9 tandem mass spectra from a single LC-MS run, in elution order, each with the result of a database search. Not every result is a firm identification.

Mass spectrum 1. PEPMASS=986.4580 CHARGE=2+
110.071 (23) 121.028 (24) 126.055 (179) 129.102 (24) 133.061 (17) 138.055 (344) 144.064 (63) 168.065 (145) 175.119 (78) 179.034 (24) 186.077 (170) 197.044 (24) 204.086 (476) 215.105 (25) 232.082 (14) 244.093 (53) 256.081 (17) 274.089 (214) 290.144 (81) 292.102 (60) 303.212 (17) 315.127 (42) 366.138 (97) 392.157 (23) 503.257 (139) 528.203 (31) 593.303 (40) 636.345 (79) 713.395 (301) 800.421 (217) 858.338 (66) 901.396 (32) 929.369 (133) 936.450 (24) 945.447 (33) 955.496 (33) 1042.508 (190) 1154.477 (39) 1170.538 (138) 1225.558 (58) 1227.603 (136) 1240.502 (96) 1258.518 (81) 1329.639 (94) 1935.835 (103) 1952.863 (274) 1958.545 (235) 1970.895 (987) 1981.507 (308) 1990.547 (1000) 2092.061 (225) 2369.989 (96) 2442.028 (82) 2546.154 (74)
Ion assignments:
- 175.119: y1 +R
- 290.144: y2 +D
- 503.257: y4 +NV
- 713.395: y6 +PI
- 800.421: y7 +S
- 1042.508: y9 +NQ
- 1227.603: y12 +GGA
- 593.303: b5
- 110.071: H immonium
Putative peptide: VLDHQC[+45.9877]GGANQSPINVDR selected as M+3, probability 90%
Molecular formula: C79H129N27O28S2 | Observed mass: 1970.901 Da (M+3 peak)

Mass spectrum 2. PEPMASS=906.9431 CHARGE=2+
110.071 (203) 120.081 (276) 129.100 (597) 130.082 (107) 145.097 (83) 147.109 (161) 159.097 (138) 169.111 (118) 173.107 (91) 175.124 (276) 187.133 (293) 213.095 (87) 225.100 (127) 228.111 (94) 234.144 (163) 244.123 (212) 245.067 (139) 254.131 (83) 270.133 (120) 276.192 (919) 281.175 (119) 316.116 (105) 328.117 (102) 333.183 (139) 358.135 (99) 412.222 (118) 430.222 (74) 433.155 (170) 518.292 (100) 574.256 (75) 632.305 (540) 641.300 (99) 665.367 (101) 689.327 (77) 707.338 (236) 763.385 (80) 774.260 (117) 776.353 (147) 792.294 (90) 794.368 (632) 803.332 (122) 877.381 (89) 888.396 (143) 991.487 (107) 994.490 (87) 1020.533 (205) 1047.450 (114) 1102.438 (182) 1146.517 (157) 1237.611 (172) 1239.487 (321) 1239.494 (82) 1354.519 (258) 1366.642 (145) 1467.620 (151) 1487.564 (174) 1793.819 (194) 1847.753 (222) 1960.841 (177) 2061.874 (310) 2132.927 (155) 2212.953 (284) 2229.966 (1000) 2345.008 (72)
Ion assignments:
- 234.144: y2 +SK
- 518.292: y5 +GQV
- 665.367: y6 +F
- 994.490: y9 +DDV
- 1237.611: y12 +GSV
- 1366.642: y13 +E
- 776.353: y15^2 +NA
- 574.256: b5
- 1047.450: b10
- 1146.517: b11 +V
- 120.081: F immonium
Putative peptide: KMNAEGSVDDVFGQVSK selected as M+2, probability 90%
Molecular formula: C76H123N21O28S | Protein match: Adenylate kinase isoenzyme 5 isoform X1 (AK1, A0AAD8CCU2) | Observed mass: 1811.872 Da (M+2 peak)

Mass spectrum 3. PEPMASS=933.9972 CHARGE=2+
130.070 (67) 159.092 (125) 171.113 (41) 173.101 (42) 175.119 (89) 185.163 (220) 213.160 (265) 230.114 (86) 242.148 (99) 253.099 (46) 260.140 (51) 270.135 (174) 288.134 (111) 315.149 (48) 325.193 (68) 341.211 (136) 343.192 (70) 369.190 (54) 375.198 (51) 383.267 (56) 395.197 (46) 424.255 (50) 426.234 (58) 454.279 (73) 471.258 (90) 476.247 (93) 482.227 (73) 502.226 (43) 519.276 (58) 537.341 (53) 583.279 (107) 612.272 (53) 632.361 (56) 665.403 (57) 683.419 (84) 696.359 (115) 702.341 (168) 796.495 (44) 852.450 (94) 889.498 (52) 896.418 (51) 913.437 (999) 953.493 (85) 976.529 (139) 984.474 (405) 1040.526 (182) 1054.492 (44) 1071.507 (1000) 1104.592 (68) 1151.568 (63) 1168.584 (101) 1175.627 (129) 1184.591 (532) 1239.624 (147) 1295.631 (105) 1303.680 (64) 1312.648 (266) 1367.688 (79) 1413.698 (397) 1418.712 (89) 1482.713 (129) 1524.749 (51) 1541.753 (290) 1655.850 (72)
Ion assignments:
- 175.119: y1 +R
- 375.198: y3 +AQ[+0.9840]
- 476.247: y4 +T
- 702.341: y6 +PE
- 913.437: y8 +PN
- 984.474: y9 +A
- 1071.507: y10 +S
- 1184.591: y11 +L
- 1312.648: y12 +Q
- 1413.698: y13 +T
- 1541.753: y15 +GA
- 213.160: b2 +IV
- 383.267: b4 +IG
- 796.495: b8
- 896.418: y8-NH3
- 1295.631: y12-NH3
- 537.341: b6-H2O
- 665.403: b7-H2O
- 185.163: a2
- 171.113: int(IG)
- 230.114: int(TQ)
- 242.148: int(QL)
Putative peptide: IVIGATQLSAPNPETAQ[+0.9840]R, probability 95%
Molecular formula: C80H135N23O28 | Protein match: Acrosin (ACR, A0AAD8DDV6) | Observed mass: 1865.980 Da

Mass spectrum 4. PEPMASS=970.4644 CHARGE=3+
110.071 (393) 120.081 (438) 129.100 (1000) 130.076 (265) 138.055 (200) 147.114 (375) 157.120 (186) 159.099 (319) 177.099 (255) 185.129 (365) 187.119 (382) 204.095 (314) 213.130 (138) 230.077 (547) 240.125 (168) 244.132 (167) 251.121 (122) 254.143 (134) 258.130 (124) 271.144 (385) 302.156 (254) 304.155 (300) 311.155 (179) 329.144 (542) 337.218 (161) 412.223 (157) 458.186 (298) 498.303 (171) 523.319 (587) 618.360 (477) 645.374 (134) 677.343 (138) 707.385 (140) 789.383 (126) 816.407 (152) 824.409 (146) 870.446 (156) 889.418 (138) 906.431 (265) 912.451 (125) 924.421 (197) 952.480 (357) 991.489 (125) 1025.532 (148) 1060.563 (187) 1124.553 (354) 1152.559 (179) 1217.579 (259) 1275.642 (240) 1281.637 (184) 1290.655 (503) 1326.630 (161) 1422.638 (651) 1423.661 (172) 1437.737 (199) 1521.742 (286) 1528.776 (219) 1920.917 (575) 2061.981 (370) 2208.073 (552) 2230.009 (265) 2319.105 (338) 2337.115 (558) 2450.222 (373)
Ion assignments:
- 147.114: y1 +K
- 498.303: y4 +HLT
- 645.374: y5 +F
- 1025.532: y8 +GWH
- 1290.655: y10 +HQ
- 1437.737: y11 +F
- 912.451: y15^2
- 2208.073: y19
- 2337.115: y20 +E
- 2450.222: y21 +I
- 230.077: b2 +ND
- 329.144: b3 +V
- 458.186: b4 +E
- 2061.981: y17-H2O
- 2319.105: y20-H2O
- 110.071: H immonium
- 120.081: F immonium
Putative peptide: NDVEIEGAQQSDLAFHQGWHFHLTK selected as M+2, probability 98%
Molecular formula: C130H187N37O40 | Protein match: Beta-2-microglobulin (b2m, Q9PRF8) | Observed mass: 2908.371 Da (M+2 peak)

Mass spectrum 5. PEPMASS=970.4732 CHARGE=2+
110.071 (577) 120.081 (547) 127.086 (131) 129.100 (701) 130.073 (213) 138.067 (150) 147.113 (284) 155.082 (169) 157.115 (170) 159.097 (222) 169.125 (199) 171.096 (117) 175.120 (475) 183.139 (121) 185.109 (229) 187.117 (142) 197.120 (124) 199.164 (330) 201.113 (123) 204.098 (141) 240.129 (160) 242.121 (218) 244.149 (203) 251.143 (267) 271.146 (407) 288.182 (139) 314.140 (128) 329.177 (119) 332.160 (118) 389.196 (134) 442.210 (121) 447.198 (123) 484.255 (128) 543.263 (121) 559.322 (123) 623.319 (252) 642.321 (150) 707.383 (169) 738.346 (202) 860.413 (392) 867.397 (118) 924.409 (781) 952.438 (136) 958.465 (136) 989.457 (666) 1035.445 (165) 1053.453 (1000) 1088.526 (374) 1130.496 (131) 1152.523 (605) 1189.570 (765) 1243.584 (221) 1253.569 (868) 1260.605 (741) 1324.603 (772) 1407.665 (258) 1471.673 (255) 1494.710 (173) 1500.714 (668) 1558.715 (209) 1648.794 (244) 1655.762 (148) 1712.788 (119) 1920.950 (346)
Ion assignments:
- 175.120: y1 +R
- 623.319: y5
- 738.346: y6 +D
- 867.397: y7 +E
- 924.409: y8 +G
- 1053.453: y9 +E
- 1152.523: y10 +V
- 1253.569: y11 +T
- 1324.603: y12 +A
- 1471.673: y13 +F
- 1558.715: y14 +S
- 1655.762: y15 +P
- 1712.788: y16 +G
- 559.322: y5-CH4SO
- 860.413: y8-CH4SO
- 989.457: y9-CH4SO
- 1035.445: y9-H2O
- 1088.526: y10-CH4SO
- 1189.570: y11-CH4SO
- 1260.605: y12-CH4SO
- 1494.710: y14-CH4SO
- 1648.794: y16-CH4SO
- 332.160: int(PSF)
- 120.081: F immonium
Putative peptide: ILGPSFATVEGEDTSM[+15.9949]LR selected as M+1, probability 99%
Molecular formula: C83H135N21O30S | Observed mass: 1938.932 Da (M+1 peak)

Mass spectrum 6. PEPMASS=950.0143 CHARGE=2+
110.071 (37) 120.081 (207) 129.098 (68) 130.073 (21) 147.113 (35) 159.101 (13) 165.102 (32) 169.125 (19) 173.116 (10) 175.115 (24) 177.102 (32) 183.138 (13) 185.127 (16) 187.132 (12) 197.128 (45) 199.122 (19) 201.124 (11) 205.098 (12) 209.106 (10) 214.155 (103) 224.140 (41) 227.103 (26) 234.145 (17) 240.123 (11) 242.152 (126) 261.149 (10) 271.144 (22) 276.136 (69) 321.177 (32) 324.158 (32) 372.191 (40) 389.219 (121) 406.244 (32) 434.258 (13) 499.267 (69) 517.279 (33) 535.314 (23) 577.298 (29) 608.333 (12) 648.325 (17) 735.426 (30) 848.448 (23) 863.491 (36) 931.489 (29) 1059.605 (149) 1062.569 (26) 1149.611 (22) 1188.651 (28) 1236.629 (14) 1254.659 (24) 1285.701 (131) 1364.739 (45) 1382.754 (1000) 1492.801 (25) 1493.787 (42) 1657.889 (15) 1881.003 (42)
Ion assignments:
- 147.113: y1 +K
- 234.145: y2 +S
- 321.177: y3 +S
- 434.258: y4 +L
- 535.314: y5 +T
- 735.426: y7 +SL
- 863.491: y8 +Q
- 1059.605: y10 +PV
- 1188.651: y11 +E
- 1285.701: y12 +P
- 1382.754: y13 +P
- 1657.889: y15 +FQ
- 242.152: b2 +QL
- 389.219: b3 +F
- 517.279: b4 +Q
- 1364.739: b12
- 1492.801: y14-H2O
- 1493.787: y14-NH3
- 224.140: b2-H2O
- 372.191: b3-NH3
- 499.267: b4-H2O
- 214.155: a2
- 197.128: int(PV)
- 201.124: int(SL)
- 227.103: int(PE)
- 276.136: int(FQ)
- 324.158: int(PPE)
- 120.081: F immonium
Putative peptide: QLFQPPEPVQSLTLSSK, probability 99%
Molecular formula: C86H139N21O27 | Observed mass: 1898.014 Da

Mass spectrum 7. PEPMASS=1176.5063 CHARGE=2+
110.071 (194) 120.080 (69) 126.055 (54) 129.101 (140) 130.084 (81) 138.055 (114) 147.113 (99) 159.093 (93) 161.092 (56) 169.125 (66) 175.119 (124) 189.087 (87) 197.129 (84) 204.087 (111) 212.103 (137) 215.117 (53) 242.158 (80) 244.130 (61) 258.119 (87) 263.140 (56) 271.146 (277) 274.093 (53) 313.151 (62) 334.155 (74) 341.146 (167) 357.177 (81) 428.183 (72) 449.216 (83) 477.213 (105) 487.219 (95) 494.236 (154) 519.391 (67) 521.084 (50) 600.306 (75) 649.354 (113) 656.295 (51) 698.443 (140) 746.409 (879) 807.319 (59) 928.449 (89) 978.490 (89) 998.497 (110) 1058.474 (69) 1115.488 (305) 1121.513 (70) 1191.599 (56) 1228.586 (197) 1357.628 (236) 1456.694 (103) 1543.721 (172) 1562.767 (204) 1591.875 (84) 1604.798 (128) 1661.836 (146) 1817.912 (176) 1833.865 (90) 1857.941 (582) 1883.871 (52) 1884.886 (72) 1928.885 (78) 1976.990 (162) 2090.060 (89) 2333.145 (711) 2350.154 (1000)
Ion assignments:
- 147.113: y1 +K
- 649.354: y5
- 746.409: y6 +P
- 1058.474: y8 +C[+45.9877]Y
- 1115.488: y9 +G
- 1228.586: y10 +L
- 1357.628: y11 +E
- 1456.694: y12 +V
- 1543.721: y13 +S
- 1883.871: y16 +PNE
- 189.087: b2 +ST
- 807.319: b7
- 129.101: y1-H2O
- 130.084: y1-NH3
- 161.092: a2
- 341.146: int(PNE)
- 487.219: int(PPYE)
- 600.306: int(PPYEL)
- 656.295: int(PNESVE)
- 1884.886: y16 M+1
Putative peptide: STYDPNESVELGC[+45.9877]YPPYELK selected as M+2, probability 85%
Molecular formula: C104H152N22O36S2 | Protein match: Complement factor H isoform X4 (CFH, A0AAD8D7Z5) | Observed mass: 2350.998 Da (M+2 peak)

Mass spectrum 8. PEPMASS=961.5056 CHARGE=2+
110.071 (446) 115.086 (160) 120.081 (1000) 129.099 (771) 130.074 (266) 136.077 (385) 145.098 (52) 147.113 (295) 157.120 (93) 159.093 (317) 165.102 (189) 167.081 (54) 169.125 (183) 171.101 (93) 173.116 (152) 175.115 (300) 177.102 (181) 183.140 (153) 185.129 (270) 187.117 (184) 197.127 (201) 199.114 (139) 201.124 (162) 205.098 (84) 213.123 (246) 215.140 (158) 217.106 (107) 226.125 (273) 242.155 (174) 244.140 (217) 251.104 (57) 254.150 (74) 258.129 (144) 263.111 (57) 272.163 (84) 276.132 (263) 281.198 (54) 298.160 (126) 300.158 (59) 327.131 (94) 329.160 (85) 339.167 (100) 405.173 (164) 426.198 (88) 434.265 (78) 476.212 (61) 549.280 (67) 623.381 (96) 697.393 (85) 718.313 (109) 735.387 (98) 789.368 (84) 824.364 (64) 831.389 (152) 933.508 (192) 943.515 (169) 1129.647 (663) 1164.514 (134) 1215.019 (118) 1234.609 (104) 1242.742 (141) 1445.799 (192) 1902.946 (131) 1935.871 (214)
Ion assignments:
- 147.113: y1 +K
- 434.265: y4 +SVT
- 549.280: y5 +D
- 933.508: y9
- 1129.647: y11 +PV
- 1242.742: y12 +L
- 276.132: b2 +FQ
- 405.173: b3 +E
- 476.212: b4 +A
- 120.081: F immonium
Putative peptide: FQEAN[+0.9840]SLPVTGLLDSVTK selected as M+2, probability 80%; else FQEANSLPVTGLLDSVTK selected as M+3, probability 10%
Protein match: Matrix metalloproteinase-21-like (MMP21, A0AAD8GJ51) | Observed mass: 1920.997 Da (M+2 peak)

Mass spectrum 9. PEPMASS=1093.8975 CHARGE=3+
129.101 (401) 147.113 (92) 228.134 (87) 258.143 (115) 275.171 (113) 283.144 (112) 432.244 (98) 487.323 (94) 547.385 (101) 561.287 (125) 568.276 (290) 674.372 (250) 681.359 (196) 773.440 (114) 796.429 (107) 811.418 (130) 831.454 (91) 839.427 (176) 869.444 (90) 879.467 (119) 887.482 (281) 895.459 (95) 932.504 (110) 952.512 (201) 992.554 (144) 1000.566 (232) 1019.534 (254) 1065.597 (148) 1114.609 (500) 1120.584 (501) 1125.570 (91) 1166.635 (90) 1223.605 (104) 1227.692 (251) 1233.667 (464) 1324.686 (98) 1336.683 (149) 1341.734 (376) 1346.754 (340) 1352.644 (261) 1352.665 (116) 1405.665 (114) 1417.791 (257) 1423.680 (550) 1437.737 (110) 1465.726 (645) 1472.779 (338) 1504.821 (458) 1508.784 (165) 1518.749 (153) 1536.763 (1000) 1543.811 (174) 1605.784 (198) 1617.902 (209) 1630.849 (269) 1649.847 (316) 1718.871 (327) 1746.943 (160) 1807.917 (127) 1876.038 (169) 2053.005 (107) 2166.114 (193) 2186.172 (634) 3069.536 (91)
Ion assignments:
- 147.113: y1 +K
- 432.244: y4 +DAV
- 561.287: y5 +E
- 674.372: y6 +L
- 773.440: y7 +V
- 887.482: y8 +N
- 1000.566: y9 +L
- 1114.609: y10 +N
- 1227.692: y11 +L
- 1341.734: y12 +N
- 1472.779: y13 +M
- 1543.811: y14 +A
- 1630.849: y15 +S
- 3069.536: y28
- 796.429: b7
- 992.554: b9 +PV
- 1336.683: b12 +SQE
- 1465.726: b13 +E
- 1536.763: b14 +A
- 1649.847: b15 +L
- 1807.917: b17 +SA
- 2053.005: b19 +MN
- 129.101: y1-H2O
- 1518.749: b14-H2O
- 1718.871: b16-H2O
- 895.459: b17-H2O^2
- 1437.737: a13
- 228.134: int(VQ)
Putative peptide: LPSVQDRPVSQEEALSAMNLNLNVLEDAVK, probability 99%
Molecular formula: C140H235N39O49S | Observed mass: 3278.671 Da

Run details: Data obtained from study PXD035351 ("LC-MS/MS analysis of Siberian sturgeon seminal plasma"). Organism of origin: Acipenser baerii. Proteomic characterisation of seminal plasma from mature male Siberian sturgeon after hormone-induced spermiation, combining gel-free LC-MS/MS with 2DE and blue native/SDS-PAGE. There are no experimental groups; six males were sampled and each sample was acquired over several MS1 scan ranges. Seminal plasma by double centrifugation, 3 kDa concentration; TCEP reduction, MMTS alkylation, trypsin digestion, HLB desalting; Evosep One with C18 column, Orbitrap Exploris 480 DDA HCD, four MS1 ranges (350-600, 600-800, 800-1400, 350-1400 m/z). Conditions of this sample: material: seminal plasma; treatment: LH-RH injection. Proteins were proteolysed with trypsin. The mass spectrometer used for acquisition was Orbitrap Exploris 480.